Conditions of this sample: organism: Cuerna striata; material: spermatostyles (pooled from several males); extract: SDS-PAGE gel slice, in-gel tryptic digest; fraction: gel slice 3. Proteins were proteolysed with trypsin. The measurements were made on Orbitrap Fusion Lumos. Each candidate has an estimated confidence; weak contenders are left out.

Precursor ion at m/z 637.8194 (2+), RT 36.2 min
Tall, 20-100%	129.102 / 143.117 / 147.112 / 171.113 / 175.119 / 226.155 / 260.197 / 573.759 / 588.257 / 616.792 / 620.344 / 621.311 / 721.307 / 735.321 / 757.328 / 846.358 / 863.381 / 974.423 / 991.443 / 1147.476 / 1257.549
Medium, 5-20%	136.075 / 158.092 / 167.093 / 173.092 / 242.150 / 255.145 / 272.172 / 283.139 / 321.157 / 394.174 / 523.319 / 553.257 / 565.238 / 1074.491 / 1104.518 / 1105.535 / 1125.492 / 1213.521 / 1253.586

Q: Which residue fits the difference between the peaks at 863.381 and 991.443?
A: Observed 128.062, residue mass 128.059, matched to glutamine (Q).

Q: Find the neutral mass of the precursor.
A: 1273.624 Da, the result of (m/z minus 1.00728) times 2.

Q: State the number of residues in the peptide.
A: It has 10 residues.

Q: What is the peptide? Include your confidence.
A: AVIQQFH[Carbamidomethyl]SC[Carbamidomethyl]K, probability 90%

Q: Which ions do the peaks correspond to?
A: 129.10 is y1-H2O; 143.12 is a2; 147.11 is y1; 171.11 is b2; 394.17 is y3; 588.26 is y4; 735.32 is y5; 846.36 is y6-NH3; 863.38 is y6; 974.42 is y7-NH3; 991.44 is y7; 1104.52 is y8